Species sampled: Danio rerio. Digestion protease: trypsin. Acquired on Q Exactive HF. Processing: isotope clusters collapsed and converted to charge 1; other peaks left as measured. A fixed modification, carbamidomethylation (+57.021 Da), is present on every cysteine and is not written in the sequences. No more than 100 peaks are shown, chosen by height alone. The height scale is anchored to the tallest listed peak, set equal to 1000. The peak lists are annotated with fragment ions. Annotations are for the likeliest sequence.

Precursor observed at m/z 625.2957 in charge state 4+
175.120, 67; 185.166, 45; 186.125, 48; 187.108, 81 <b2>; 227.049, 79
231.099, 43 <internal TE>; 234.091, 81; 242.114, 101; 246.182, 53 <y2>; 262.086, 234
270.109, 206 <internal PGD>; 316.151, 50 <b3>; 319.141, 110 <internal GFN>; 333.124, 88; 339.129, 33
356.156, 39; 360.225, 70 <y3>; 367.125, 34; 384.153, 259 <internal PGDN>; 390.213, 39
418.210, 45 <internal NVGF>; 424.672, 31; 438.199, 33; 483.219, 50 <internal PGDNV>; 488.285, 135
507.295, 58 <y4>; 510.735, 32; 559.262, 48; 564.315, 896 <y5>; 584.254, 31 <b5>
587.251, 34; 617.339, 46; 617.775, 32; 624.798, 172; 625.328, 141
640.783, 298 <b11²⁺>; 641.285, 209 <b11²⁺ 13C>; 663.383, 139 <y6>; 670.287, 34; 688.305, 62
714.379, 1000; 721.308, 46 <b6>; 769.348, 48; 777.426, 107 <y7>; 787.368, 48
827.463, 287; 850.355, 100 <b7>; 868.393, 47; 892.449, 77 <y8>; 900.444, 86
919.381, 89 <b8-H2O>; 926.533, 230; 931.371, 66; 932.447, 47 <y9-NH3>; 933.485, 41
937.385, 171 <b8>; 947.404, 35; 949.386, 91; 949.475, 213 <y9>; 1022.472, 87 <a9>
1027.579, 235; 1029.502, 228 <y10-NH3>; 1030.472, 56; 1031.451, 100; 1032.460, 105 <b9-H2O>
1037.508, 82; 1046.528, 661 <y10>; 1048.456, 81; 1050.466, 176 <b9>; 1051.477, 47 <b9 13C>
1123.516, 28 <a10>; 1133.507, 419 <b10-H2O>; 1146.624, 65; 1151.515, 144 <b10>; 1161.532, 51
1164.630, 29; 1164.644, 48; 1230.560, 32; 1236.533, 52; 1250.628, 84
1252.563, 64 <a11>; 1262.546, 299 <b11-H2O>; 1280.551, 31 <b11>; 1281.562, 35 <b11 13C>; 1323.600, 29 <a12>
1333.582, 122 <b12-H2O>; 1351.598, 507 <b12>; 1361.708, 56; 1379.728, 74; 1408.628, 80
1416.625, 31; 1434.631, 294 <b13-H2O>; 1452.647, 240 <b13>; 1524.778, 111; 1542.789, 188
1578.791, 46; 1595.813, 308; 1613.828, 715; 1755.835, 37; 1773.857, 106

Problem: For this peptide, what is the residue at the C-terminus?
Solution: It is lysine (K).

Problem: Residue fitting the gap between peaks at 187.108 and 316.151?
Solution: The interval measures 129.043 and matches glutamate (E), residue mass 129.043.

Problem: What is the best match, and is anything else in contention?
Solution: SVEMHHESLTEATPGDNVGFNVK 99%

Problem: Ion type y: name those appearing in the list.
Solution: y2, y3, y4, y5, y6, y7, y8, y9 and y10.